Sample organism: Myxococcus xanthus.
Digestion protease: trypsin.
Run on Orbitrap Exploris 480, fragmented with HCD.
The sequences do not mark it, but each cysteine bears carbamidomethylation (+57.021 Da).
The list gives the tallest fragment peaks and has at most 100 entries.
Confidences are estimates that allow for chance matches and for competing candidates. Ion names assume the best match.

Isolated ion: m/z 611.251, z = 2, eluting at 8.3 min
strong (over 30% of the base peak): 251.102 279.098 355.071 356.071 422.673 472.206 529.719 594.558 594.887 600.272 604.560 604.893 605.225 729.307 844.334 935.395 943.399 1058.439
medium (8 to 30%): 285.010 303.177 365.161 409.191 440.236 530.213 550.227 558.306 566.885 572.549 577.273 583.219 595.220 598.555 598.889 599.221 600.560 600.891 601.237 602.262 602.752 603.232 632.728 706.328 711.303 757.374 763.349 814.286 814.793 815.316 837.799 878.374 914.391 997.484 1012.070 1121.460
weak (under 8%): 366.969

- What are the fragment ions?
    251.102 a2
  279.098 b2
  303.177 y2
  365.161 y5^2
  422.673 y6^2
  440.236 y3
  472.206 y7^2
  529.719 y8^2
  600.272 y4
  711.303 y5-H2O
  729.307 y5
  844.334 y6
  943.399 y7
  1058.439 y8

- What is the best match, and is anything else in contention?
  YDVDECHQR (prob. 0.99)

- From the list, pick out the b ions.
  b2.